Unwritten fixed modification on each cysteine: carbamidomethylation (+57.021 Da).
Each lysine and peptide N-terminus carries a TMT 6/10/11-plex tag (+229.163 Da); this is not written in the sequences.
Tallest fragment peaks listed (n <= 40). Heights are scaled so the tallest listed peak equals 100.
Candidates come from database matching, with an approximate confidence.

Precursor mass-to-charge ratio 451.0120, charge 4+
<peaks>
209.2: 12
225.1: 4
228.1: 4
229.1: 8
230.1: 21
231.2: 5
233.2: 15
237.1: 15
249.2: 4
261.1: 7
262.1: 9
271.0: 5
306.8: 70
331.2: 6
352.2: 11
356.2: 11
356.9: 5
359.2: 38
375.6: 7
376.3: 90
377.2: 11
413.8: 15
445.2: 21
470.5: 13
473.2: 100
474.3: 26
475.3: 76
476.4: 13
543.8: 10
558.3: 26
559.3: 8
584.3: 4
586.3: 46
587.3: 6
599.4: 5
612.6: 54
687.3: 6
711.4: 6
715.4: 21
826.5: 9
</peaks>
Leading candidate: ENLEFIDVHVK
Match confidence: 0.99
Close rivals: none in contention
Chemical formula: C77[13C]8H135N17[15N]2O23 | Monoisotopic mass: 1800.0187 Da | Precursor error: +0.1 ppm | Backbone bonds with an ion: 10 of 10 | Protein match: Leukocyte elastase inhibitor A (Serpinb1a, Q9D154) | Location: 262-272 | Protein's organism: Mus musculus | Precursor neutral mass: 1800.019 Da | Residues whose order the peaks leave open: none
Fragment annotation: {"b(2)++": 237.1, "y(3)++": 306.8, "a(1)+": 331.2, "b(1)+": 359.2, "y(1)+": 376.3, "y(1)+ 13C": 377.2, "y(5)++": 413.8, "a(2)+": 445.2, "y(6)++": 470.5, "b(2)+": 473.2, "b(2)+ 13C": 474.3, "y(2)+": 475.3, "y(2)+ 13C": 476.4, "y(7)++": 543.8, "a(3)+": 558.3, "b(3)+": 586.3, "b(3)+ 13C": 587.3, "y(8)-H2O++": 599.4, "y(3)+": 612.6, "a(4)+": 687.3, "y(4)+": 711.4, "b(4)+": 715.4, "y(5)+": 826.5}

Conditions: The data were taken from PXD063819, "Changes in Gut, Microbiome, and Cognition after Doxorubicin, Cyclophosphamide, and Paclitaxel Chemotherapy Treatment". The material is from Mus musculus. Proteins were cut into peptides with trypsin. Instrument = Orbitrap Eclipse. Fragment tolerance: 0.5 m/z.